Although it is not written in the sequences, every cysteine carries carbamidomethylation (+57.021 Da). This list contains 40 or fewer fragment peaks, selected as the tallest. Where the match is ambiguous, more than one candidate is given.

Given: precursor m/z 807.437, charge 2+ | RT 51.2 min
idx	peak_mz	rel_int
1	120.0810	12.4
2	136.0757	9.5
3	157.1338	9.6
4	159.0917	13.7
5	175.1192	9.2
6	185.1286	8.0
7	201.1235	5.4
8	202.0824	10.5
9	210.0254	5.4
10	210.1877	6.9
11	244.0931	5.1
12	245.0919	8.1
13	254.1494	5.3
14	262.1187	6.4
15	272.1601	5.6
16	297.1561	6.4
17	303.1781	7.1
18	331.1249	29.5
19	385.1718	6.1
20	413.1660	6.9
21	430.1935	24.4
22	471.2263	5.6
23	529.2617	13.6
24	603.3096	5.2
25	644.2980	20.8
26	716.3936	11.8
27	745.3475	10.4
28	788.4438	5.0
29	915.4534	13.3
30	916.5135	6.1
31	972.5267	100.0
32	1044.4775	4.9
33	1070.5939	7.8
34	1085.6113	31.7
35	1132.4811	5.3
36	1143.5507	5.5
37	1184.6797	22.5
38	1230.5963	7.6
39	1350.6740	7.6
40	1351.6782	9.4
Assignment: SNEVVLPSPIFAGQR
Estimated confidence: 99%
PTMs: none
Molecular formula: C72H116N20O22
Source protein: Slr0217 protein (slr0217, Q55686)
Residues: 26-40
Neutral mass: 1612.859 Da
Fragment ions:
mz,ion
175.1192,y(1)
303.1781,y(2)
788.4438,y(7)
972.5267,y(9)
1085.6113,y(10)
1184.6797,y(11)
202.0824,b(2)
331.1249,b(3)
430.1935,b(4)
529.2617,b(5)
413.1660,b(4)-NH3
244.0931,int. NE
120.0810,immonium F

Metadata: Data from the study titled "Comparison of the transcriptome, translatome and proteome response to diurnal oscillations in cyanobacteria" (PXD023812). The biological source of the sample is Synechocystis sp. PCC 6803 substr. GT-I. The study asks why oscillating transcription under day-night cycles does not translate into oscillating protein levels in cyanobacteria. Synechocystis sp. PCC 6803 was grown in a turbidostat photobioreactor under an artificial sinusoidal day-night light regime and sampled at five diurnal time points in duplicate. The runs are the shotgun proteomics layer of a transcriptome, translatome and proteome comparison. Recorded for this sample: strain: PCC 6803 substrain GT-I; material: cells; medium: BG-11; setting: turbidostat photobioreactor, artificial day-night light regime, 7% CO2. The proteins had been digested by trypsin. The measurements used Q Exactive HF as the mass spectrometer and HCD for fragmentation.